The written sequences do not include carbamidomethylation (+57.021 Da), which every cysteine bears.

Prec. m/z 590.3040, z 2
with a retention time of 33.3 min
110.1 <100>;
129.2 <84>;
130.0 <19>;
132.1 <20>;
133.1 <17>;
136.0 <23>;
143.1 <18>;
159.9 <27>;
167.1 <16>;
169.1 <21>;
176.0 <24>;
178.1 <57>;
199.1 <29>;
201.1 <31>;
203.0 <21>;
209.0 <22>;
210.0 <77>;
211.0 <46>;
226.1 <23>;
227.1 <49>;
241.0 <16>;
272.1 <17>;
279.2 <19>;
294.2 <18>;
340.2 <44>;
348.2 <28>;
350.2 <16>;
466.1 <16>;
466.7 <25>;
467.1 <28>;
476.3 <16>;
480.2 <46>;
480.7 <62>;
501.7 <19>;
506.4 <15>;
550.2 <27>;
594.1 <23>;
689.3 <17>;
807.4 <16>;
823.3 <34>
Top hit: QDEEKPLHAL (prob. 0.99)
Modifications: none; Molecular formula: C51H82N14O18; Calculated mass: 1178.5932 Da; Mass error: +0.3 ppm; Explained intensity: 24%; Specificity: one end was not made by the enzyme
Peak identities:
110.1 <100> "immonium H";
129.2 <84> "unassigned";
130.0 <19> "unassigned";
132.1 <20> "y1";
133.1 <17> "unassigned";
136.0 <23> "unassigned";
143.1 <18> "unassigned";
159.9 <27> "unassigned";
167.1 <16> "unassigned";
169.1 <21> "unassigned";
176.0 <24> "unassigned";
178.1 <57> "unassigned";
199.1 <29> "unassigned";
201.1 <31> "unassigned";
203.0 <21> "y2";
209.0 <22> "unassigned";
210.0 <77> "unassigned";
211.0 <46> "unassigned";
226.1 <23> "b2-H2O";
227.1 <49> "b2-NH3";
241.0 <16> "unassigned";
272.1 <17> "unassigned";
279.2 <19> "unassigned";
294.2 <18> "unassigned";
340.2 <44> "y3";
348.2 <28> "unassigned";
350.2 <16> "unassigned";
466.1 <16> "unassigned";
466.7 <25> "unassigned";
467.1 <28> "unassigned";
476.3 <16> "unassigned";
480.2 <46> "unassigned";
480.7 <62> "unassigned";
501.7 <19> "unassigned";
506.4 <15> "unassigned";
550.2 <27> "y5";
594.1 <23> "unassigned";
689.3 <17> "unassigned";
807.4 <16> "y7";
823.3 <34> "unassigned"

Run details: The peptides result from digestion with trypsin. The peptide ions were fragmented by HCD. The fragment scans are low resolution (about ±0.5 m/z).